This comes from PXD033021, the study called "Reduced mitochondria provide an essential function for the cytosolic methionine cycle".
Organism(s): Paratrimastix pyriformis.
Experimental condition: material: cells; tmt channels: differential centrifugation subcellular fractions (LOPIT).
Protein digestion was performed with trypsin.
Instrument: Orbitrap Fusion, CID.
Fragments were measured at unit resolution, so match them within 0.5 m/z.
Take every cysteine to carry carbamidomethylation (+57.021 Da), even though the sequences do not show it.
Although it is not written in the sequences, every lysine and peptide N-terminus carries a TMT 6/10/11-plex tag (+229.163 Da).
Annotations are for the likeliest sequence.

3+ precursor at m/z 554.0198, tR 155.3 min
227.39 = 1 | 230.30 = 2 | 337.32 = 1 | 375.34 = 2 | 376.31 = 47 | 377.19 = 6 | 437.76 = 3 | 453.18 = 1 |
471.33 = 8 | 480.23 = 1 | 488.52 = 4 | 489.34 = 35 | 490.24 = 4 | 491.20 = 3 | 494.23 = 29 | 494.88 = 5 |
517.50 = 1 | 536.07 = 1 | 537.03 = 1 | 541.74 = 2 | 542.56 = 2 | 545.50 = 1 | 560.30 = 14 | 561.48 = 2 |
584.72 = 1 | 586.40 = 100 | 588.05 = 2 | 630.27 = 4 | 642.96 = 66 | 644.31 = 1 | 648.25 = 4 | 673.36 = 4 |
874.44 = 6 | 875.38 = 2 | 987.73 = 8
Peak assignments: 376.31 (y1) | 437.76 (b6 2+) | 471.33 (y2-H2O) | 489.34 (y2) | 490.24 (y2 13C) | 494.23 (b7 2+) | 560.30 (y3) | 561.48 (y3 13C) | 586.40 (b9 2+) | 630.27 (b4-H2O) | 648.25 (b4) | 673.36 (y4) | 874.44 (b6) | 875.38 (b6 13C) | 987.73 (b7)
Best candidate: FASLPELLALK
Reliability: 0.99
Modifications: only the fixed ones
Molecular formula: C74[13C]8H136N14[15N]2O19
Calculated monoisotopic mass: 1659.0377 Da
Backbone bonds with an ion: 6 of 10
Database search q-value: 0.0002
Source protein: Dead deah box helicase (PAPYR_3135, A0ABQ8UQE9)
Location: 2993-3003
Protein's organism: Paratrimastix pyriformis
Observed mass: 1659.038 Da
Order not fixed by the main ion series: F1-L4, P5-E6